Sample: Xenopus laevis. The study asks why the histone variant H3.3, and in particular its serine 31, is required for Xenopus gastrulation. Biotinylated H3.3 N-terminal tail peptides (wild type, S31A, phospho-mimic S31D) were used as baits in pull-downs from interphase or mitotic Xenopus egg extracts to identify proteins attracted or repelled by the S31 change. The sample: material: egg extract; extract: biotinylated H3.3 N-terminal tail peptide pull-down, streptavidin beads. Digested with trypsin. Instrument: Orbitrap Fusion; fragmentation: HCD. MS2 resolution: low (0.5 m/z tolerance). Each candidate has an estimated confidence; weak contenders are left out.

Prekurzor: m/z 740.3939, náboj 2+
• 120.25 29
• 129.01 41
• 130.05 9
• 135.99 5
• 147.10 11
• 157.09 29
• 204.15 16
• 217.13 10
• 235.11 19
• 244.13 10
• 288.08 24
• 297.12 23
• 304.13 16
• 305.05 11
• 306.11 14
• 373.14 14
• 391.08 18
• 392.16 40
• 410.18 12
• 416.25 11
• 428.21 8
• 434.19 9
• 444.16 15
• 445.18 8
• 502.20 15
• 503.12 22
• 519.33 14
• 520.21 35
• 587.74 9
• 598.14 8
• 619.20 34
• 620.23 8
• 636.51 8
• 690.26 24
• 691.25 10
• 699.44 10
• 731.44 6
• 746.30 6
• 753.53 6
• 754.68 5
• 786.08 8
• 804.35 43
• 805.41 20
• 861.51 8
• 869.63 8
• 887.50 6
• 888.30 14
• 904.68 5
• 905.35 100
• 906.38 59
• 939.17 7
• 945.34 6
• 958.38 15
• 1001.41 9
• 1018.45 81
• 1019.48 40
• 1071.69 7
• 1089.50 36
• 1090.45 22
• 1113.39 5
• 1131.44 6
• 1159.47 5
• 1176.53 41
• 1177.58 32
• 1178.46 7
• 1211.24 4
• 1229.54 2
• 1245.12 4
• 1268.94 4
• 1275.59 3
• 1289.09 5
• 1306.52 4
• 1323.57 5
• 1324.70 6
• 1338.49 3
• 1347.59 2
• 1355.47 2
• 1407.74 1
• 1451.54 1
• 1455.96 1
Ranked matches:
#1 GVFSALTNAVQSTGK: 99%
Formula: C64H106N18O22
Theoretical neutral mass: 1478.7729 Da
Precursor mass error: +0.2 ppm
Source protein: protein NOXP20 isoform X1 (fam114a1.L, A0A1L8HTP8)
Residues: 174-188
Organism: Xenopus laevis
Identified fragments: 147.10 y1 | 204.15 y2 | 392.16 y4 | 520.21 y5 | 619.20 y6 | 690.26 y7 | 804.35 y8 | 905.35 y9 | 1018.45 y10 | 1089.50 y11 | 1176.53 y12 | 1323.57 y13 | 157.09 b2 | 304.13 b3 | 391.08 b4 | 861.51 b9 | 288.08 y3-NH3 | 502.20 y5-H2O | 503.12 y5-NH3 | 887.50 y9-H2O | 888.30 y9-NH3 | 1001.41 y10-NH3 | 1159.47 y12-NH3 | 1306.52 y13-NH3 | 373.14 b4-H2O | 444.16 b5-H2O | 129.01 a2 | 434.19 a5 | 731.44 p-H2O++ | 620.23 y6 iso1 | 691.25 y7 iso1 | 805.41 y8 iso1 | 906.38 y9 iso1 | 1019.48 y10 iso1 | 1090.45 y11 iso1 | 1177.58 y12 iso1